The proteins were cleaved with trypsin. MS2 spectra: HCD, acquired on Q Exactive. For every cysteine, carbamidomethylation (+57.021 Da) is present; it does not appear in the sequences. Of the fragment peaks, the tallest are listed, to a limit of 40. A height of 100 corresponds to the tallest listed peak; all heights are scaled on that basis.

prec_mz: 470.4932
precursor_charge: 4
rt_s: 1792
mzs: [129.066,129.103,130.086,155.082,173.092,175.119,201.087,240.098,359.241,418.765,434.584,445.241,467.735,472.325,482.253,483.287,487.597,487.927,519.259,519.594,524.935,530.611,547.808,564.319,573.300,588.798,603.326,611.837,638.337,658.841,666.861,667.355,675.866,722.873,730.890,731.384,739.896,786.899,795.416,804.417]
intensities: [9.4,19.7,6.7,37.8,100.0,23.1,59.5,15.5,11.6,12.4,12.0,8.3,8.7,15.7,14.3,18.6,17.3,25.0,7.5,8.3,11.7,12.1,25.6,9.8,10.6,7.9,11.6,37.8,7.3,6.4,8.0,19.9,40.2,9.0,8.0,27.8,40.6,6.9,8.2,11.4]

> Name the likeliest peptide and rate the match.
AEAEQQQQ[Deamidated]ERAHLLAR
ID confidence: high

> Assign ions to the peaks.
{"a(2)": 173.09, "y(1)": 175.12, "b(2)": 201.09, "y(3)": 359.24, "y(7) 2+": 418.77, "y(4)": 472.33, "y(8) 2+": 483.29, "y(9) 2+": 547.81, "y(10)-NH3 2+": 603.33, "y(10) 2+": 611.84, "y(11)-H2O 2+": 666.86, "y(11)-NH3 2+": 667.36, "y(11) 2+": 675.87, "y(12)-H2O 2+": 730.89, "y(12)-NH3 2+": 731.38, "y(12) 2+": 739.90, "y(13)-H2O 2+": 795.42, "y(13) 2+": 804.42}

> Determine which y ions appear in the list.
y1, y3, y4, y7, y8, y9, y10, y11, y12 and y13.

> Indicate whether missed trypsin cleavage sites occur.
Cleavage was missed after R10, for a total of 1.